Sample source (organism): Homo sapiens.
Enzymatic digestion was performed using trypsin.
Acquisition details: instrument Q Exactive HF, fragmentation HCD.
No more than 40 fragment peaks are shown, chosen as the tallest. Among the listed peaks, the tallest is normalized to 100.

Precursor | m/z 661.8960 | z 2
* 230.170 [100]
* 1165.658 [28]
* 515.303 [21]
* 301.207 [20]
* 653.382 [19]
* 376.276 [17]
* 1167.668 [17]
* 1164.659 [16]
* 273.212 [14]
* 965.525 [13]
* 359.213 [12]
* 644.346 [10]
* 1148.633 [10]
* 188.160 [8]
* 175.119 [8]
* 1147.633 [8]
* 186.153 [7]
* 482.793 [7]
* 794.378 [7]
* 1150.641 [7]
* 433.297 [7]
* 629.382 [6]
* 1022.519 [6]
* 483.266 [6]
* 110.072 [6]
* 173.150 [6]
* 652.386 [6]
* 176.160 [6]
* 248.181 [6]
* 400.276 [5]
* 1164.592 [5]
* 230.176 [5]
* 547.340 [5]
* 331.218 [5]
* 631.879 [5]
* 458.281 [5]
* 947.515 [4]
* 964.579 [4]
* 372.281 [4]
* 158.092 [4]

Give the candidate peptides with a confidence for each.
[TMT6plex]-EVGRFEK[TMT6plex]
Estimated probability: 0.95

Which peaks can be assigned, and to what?
230.170 = tag ion, 515.303 = b3, 653.382 = prec-NH3++, 376.276 = y1, 359.213 = b1, 482.793 = y6++, 652.386 = y3, 331.218 = a1, 458.281 = b2, 947.515 = b6, 964.579 = y6

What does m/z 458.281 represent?
The signal at m/z 458.281 corresponds to b2, namely the first 2 residues (EV), charge 1+.

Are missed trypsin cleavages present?
n = 1; after R4.

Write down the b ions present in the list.
b1, b2, b3 and b6.